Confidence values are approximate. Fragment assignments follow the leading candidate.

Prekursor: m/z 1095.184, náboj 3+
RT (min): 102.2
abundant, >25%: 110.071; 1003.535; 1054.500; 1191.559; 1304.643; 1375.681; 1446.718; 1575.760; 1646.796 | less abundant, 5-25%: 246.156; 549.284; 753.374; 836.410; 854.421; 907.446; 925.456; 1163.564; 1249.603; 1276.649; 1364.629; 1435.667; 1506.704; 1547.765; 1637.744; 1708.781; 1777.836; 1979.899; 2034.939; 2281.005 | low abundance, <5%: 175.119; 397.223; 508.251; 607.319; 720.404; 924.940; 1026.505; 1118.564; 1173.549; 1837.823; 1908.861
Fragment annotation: 110.071 is imm H, 175.119 is y1, 246.156 is y2, 397.223 is int. PWL, 508.251 is y4, 549.284 is b2, 607.319 is y5, 720.404 is y6, 753.374 is b4, 836.410 is b5-H2O, 854.421 is b5, 907.446 is b6-H2O, 924.940 is b15^2+, 925.456 is b6, 1003.535 is y8, 1026.505 is a7, 1054.500 is b7, 1118.564 is y9, 1163.564 is a8, 1173.549 is b8-H2O, 1191.559 is b8, 1249.603 is y10, 1276.649 is a9, 1304.643 is b9, 1364.629 is y11, 1375.681 is b10, 1435.667 is y12, 1446.718 is b11, 1506.704 is y13, 1547.765 is a12, 1575.760 is b12, 1637.744 is y14, 1646.796 is b13, 1708.781 is y15, 1777.836 is b14, 1837.823 is y16, 1908.861 is y17, 1979.899 is y18, 2034.939 is b17, 2281.005 is b19
Top hit: [TMTpro]-EDGFTAEHLAAEAMAADMDPWLVFDAR, probability 99%
Modifications: a TMTpro tag on the N-terminus; Molecular formula: C139[13C]7H216N34[15N]2O46S2; Matched intensity: 100%; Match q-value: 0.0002; Organism: Rattus norvegicus; Order not fixed by the main ion series: E1-D2, G3-F4, P20-W21, F24-D25

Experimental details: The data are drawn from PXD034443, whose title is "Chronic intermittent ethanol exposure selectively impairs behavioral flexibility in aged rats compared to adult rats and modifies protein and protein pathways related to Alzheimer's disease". Sample organism: Rattus norvegicus. Sample conditions: material: hippocampus; time: aged (70 weeks old at start); tmt mix: ethanol gavage and water gavage rats; fraction: 17. Protein digestion was performed with trypsin. Instrument: Q Exactive HF.